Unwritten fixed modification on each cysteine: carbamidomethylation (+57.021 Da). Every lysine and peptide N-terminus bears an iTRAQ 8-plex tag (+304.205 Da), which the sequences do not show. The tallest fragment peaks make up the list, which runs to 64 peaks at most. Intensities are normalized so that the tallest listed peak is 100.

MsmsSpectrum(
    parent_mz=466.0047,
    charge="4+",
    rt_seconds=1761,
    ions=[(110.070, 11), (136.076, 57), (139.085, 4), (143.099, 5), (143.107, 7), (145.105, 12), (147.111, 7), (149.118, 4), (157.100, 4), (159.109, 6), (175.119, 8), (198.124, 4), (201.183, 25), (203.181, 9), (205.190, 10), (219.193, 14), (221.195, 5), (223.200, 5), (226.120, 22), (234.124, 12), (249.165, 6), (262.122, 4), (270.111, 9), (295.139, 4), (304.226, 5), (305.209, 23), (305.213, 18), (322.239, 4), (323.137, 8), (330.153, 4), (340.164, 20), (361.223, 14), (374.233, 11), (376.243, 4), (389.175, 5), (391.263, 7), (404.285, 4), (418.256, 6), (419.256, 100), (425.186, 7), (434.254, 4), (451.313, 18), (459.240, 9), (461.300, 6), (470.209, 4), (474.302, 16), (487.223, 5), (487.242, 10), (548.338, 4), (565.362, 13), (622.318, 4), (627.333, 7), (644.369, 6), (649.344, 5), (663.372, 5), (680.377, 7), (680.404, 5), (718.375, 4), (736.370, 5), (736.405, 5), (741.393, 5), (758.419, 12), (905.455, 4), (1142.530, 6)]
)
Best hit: NPQNFYLDNK - very high, 99%
Formula: C70[13C]14H129N21[15N]2O24
Theoretical neutral mass: 1859.9991 Da
Bonds covered: 6 of 9
Protein match: Amyloid beta A4 precursor protein-binding family B member 1-interacting protein (APBB1IP, A0ABI7YKT7)
Neutral mass: 1859.990 Da
Order not shown by the fragments: P2-Q3, F5-L7
Assigned peaks: 451.313 [y1], 565.362 [y2], 680.377 [y3], 419.256 [b1], 644.369 [b3], 758.419 [b4], 548.338 [y2-17], 663.372 [y3-17], 627.333 [b3-17], 741.393 [b4-17], 391.263 [a1], 340.164 [internal PQN], 136.076 [immonium Y], 305.213 [cleaved tag]

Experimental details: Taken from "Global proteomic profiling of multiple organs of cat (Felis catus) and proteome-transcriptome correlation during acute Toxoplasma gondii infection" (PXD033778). Organism: Felis catus. Peptides were produced with trypsin as the protease. These spectra were measured on TripleTOF 5600.